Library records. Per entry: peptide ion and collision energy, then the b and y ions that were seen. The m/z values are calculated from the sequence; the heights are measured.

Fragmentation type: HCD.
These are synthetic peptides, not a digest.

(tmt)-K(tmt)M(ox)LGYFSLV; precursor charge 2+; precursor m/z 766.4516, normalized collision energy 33
231.170 (Intensität 4) y2
452.788 (Intensität 3) b4++
534.320 (Intensität 11) b5++
587.428 (Intensität 2) b1
607.854 (Intensität 17) b6++
651.370 (Intensität 33) b7++
707.912 (Intensität 15) b8++
734.464 (Intensität 100) b2
1067.632 (Intensität 2) b5
1214.701 (Intensität 1) b6

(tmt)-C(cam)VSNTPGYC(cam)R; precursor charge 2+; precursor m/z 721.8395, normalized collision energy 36
175.119 (Intensität 42) y1
335.150 (Intensität 9) y2
390.201 (Intensität 73) b1
489.269 (Intensität 30) b2
498.213 (Intensität 4) y3
555.234 (Intensität 5) y4
576.301 (Intensität 20) b3
652.287 (Intensität 70) y5
690.344 (Intensität 67) b4
753.335 (Intensität 16) y6
791.392 (Intensität 100) b5
867.378 (Intensität 20) y7
945.466 (Intensität 46) b7
954.410 (Intensität 72) y8
1053.478 (Intensität 73) y9
1108.529 (Intensität 29) b8

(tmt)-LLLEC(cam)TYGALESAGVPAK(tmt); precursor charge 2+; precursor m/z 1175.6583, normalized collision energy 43
343.254 (Intensität 83) b1
376.276 (Intensität 47) y1
447.313 (Intensität 10) y2
456.338 (Intensität 71) b2
544.366 (Intensität 100) y3
569.422 (Intensität 36) b3
643.434 (Intensität 6) y4
698.465 (Intensität 35) b4
700.456 (Intensität 6) y5
771.493 (Intensität 3) y6
858.496 (Intensität 19) b5
959.543 (Intensität 16) b6
987.567 (Intensität 1) y8
1122.607 (Intensität 4) b7
1179.628 (Intensität 13) b8
1250.665 (Intensität 10) b9
1363.749 (Intensität 3) b10
1579.824 (Intensität 1) b12

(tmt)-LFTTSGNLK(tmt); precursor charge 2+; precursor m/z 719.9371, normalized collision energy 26
343.254 (Intensität 100) b1
376.276 (Intensität 46) y1
489.360 (Intensität 15) y2
490.323 (Intensität 51) b2
591.370 (Intensität 33) b3
603.403 (Intensität 10) y3
660.424 (Intensität 28) y4
692.418 (Intensität 24) b4
747.456 (Intensität 39) y5
779.450 (Intensität 16) b5
836.472 (Intensität 7) b6
848.504 (Intensität 41) y6
949.552 (Intensität 52) y7
1063.599 (Intensität 19) b8
1096.620 (Intensität 81) y8

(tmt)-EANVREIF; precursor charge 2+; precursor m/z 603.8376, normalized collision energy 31
166.086 (Intensität 21) y1
279.170 (Intensität 14) y2
359.213 (Intensität 23) b1
400.235 (Intensität 63) b5++
430.250 (Intensität 14) b2
464.756 (Intensität 100) b6++
521.298 (Intensität 81) b7++
544.293 (Intensität 51) b3
564.314 (Intensität 9) y4
643.361 (Intensität 42) b4
663.382 (Intensität 12) y5
777.425 (Intensität 14) y6
848.462 (Intensität 53) y7

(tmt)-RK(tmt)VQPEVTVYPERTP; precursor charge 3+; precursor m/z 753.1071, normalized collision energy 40
116.071 (Intensität 30) y1
217.118 (Intensität 16) y2
300.161 (Intensität 5) y5++
372.268 (Intensität 10) b2++
373.219 (Intensität 36) y3
386.271 (Intensität 15) b1
421.802 (Intensität 16) b3++
485.832 (Intensität 33) b4++
502.262 (Intensität 8) y4
534.358 (Intensität 9) b5++
598.879 (Intensität 95) b6++
599.315 (Intensität 26) y5
648.414 (Intensität 37) b7++
698.937 (Intensität 100) b8++
748.472 (Intensität 81) b9++
762.378 (Intensität 29) y6
830.003 (Intensität 45) b10++
861.446 (Intensität 12) y7
943.051 (Intensität 12) b12++
962.494 (Intensität 27) y8
970.656 (Intensität 8) b4
1061.563 (Intensität 20) y9
1190.605 (Intensität 10) y10
1196.752 (Intensität 4) b6
1287.658 (Intensität 26) y11

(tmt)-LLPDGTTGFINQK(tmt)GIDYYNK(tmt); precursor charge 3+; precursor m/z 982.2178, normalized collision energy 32
343.254 (Intensität 74) b1
376.276 (Intensität 14) y1
456.338 (Intensität 100) b2
490.319 (Intensität 11) y2
553.391 (Intensität 1) b3
653.382 (Intensität 8) y3
668.418 (Intensität 34) b4
725.440 (Intensität 2) b5
729.922 (Intensität 7) y8++
793.951 (Intensität 7) y9++
816.445 (Intensität 39) y4
826.487 (Intensität 3) b6
850.972 (Intensität 11) y10++
907.514 (Intensität 6) y11++
922.538 (Intensität 12) b13++
927.535 (Intensität 3) b7
931.472 (Intensität 12) y5
951.048 (Intensität 7) b14++
981.048 (Intensität 2) y12++
984.556 (Intensität 3) b8
1007.591 (Intensität 5) b15++
1009.559 (Intensität 6) y13++
1044.556 (Intensität 2) y6
1060.083 (Intensität 5) y14++
1065.104 (Intensität 24) b16++
1101.578 (Intensität 13) y7
1110.607 (Intensität 1) y15++
1131.625 (Intensität 5) b9
1139.118 (Intensität 27) y16++
1146.636 (Intensität 2) b17++
1196.631 (Intensität 3) y17++
1228.167 (Intensität 2) b18++
1244.709 (Intensität 4) b10
1245.157 (Intensität 38) y18++
1285.189 (Intensität 2) b19++
1301.699 (Intensität 9) y19++
1358.752 (Intensität 5) b11
1458.836 (Intensität 2) y8

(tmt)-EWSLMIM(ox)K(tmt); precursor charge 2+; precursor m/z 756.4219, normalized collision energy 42
359.213 (Intensität 100) b1
376.276 (Intensität 45) y1
523.311 (Intensität 4) y2
545.292 (Intensität 35) b2
632.324 (Intensität 62) b3
745.408 (Intensität 68) b4
767.436 (Intensität 3) y4
876.449 (Intensität 57) b5
989.533 (Intensität 18) b6

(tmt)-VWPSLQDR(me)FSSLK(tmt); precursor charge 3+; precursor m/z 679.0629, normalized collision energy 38
329.239 (Intensität 81) b1
376.276 (Intensität 27) y1
489.360 (Intensität 11) y2
490.808 (Intensität 57) y6++
515.318 (Intensität 52) b2
548.322 (Intensität 3) y7++
576.392 (Intensität 15) y3
612.371 (Intensität 3) b3
613.348 (Intensität 7) b8++
663.424 (Intensität 31) y4
668.893 (Intensität 3) y9++
699.403 (Intensität 16) b4
712.409 (Intensität 6) y10++
760.935 (Intensität 76) y11++
810.492 (Intensität 25) y5
812.487 (Intensität 13) b5
830.456 (Intensität 8) b12++
853.975 (Intensität 70) y12++
940.545 (Intensität 100) b6
1055.572 (Intensität 17) b7
1520.863 (Intensität 7) y11

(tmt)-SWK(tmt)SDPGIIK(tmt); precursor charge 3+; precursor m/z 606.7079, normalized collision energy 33
376.276 (Intensität 5) y1
489.360 (Intensität 4) y2
531.803 (Intensität 100) b5++
608.840 (Intensität 2) b7++
665.382 (Intensität 3) b8++
751.461 (Intensität 1) y9++
756.518 (Intensität 36) y5
1062.598 (Intensität 2) b5

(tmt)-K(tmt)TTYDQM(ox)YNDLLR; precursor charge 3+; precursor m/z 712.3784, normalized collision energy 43
175.119 (Intensität 62) y1
288.203 (Intensität 9) y2
294.218 (Intensität 9) b1++
344.742 (Intensität 10) b2++
395.265 (Intensität 19) b3++
401.287 (Intensität 57) y3
476.797 (Intensität 10) b4++
516.314 (Intensität 5) y4
534.310 (Intensität 100) b5++
587.428 (Intensität 6) b1
598.340 (Intensität 29) b6++
630.357 (Intensität 7) y5
671.857 (Intensität 2) b7++
688.476 (Intensität 2) b2
789.523 (Intensität 3) b3
793.420 (Intensität 11) y6
1067.614 (Intensität 6) b5
1195.672 (Intensität 2) b6

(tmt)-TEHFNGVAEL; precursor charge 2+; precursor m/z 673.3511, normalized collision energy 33
132.102 (Intensität 1) y1
261.145 (Intensität 1) y2
332.182 (Intensität 2) y3
429.719 (Intensität 23) b5++
458.230 (Intensität 100) b6++
460.260 (Intensität 4) b2
507.764 (Intensität 41) b7++
543.282 (Intensität 36) b8++
597.319 (Intensität 14) b3
607.804 (Intensität 20) b9++
744.388 (Intensität 7) b4
858.431 (Intensität 4) b5
915.452 (Intensität 4) b6
1014.521 (Intensität 6) b7
1085.558 (Intensität 3) b8

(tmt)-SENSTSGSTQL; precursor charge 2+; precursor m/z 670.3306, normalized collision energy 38
132.102 (Intensität 16) y1
260.160 (Intensität 22) y2
317.202 (Intensität 11) b1
361.208 (Intensität 13) y3
446.245 (Intensität 33) b2
560.288 (Intensität 66) b3
647.320 (Intensität 81) b4
748.367 (Intensität 88) b5
835.399 (Intensität 65) b6
892.421 (Intensität 100) b7
894.416 (Intensität 13) y9
979.453 (Intensität 68) b8
1080.501 (Intensität 18) b9